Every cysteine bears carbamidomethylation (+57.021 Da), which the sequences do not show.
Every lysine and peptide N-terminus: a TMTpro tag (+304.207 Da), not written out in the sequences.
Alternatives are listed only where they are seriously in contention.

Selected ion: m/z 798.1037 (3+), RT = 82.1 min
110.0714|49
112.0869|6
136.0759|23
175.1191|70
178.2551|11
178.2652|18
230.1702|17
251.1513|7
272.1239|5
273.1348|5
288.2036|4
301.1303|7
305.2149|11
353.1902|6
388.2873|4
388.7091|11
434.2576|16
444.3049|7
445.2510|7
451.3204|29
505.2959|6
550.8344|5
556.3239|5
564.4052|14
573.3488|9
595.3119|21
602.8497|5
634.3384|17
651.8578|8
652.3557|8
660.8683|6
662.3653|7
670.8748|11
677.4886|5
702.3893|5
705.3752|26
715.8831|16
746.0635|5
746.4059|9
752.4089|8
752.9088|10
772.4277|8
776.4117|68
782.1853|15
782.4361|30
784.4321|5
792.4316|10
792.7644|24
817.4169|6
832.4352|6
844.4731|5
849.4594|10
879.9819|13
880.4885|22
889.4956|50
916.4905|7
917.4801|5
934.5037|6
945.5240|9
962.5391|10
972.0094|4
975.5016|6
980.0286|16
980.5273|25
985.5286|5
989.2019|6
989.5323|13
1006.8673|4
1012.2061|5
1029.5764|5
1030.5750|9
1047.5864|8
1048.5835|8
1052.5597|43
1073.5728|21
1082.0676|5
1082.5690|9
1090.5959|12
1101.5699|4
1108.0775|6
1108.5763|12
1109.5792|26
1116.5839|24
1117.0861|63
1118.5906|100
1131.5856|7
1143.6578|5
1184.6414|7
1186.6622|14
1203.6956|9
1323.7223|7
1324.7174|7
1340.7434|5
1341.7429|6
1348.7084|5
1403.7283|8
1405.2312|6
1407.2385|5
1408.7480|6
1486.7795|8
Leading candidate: EAEAAIYHLQLFEELRR
Match confidence: high, 99%
Formula: C102[13C]7H171N27[15N]2O31; Error: +0.9 ppm; Share of listed intensity explained: 56%; Backbone bonds with an ion: 15 of 16; Organism: Mus musculus; Residues the ladder does not order: L15-R16
Ions assigned: 110.0714 is H immonium, 112.0869 is R-NH3 immonium, 136.0759 is Y immonium, 175.1191 is y1, 251.1513 is int(HL), 272.1239 is int(AEA), 273.1348 is int(YH-CO), 301.1303 is int(YH), 305.2149 is intact tag, 434.2576 is b1, 444.3049 is y3, 505.2959 is b2, 556.3239 is y4-NH3, 573.3488 is y4, 595.3119 is b8²⁺, 634.3384 is b3, 651.8578 is b9²⁺, 652.3557 is b9²⁺ 13C, 662.3653 is y10-NH3²⁺, 670.8748 is y10²⁺, 702.3893 is y5, 705.3752 is b4, 715.8831 is b10²⁺, 752.4089 is y11²⁺, 752.9088 is y11²⁺ 13C, 772.4277 is b11²⁺, 776.4117 is b5, 792.4316 is prec-NH3³⁺, 792.7644 is prec-NH3³⁺ 13C, 832.4352 is y6-NH3, 844.4731 is y13²⁺, 849.4594 is y6, 879.9819 is y14²⁺, 880.4885 is y14²⁺ 13C, 889.4956 is b6, 945.5240 is y7-NH3, 962.5391 is y7, 980.0286 is y16²⁺, 980.5273 is y16²⁺ 13C, 1052.5597 is b7, 1073.5728 is y8-NH3, 1090.5959 is y8, 1186.6622 is y9-NH3, 1203.6956 is y9, 1323.7223 is y10-NH3, 1324.7174 is y10-NH3 13C, 1340.7434 is y10, 1341.7429 is y10 13C, 1486.7795 is y11-NH3

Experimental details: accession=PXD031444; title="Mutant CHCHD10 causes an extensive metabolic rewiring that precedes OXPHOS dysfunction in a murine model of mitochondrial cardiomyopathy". The sample was taken from Mus musculus. The sample: material: heart. Digest: trypsin. Recorded with HCD fragmentation (instrument: Orbitrap Fusion Lumos).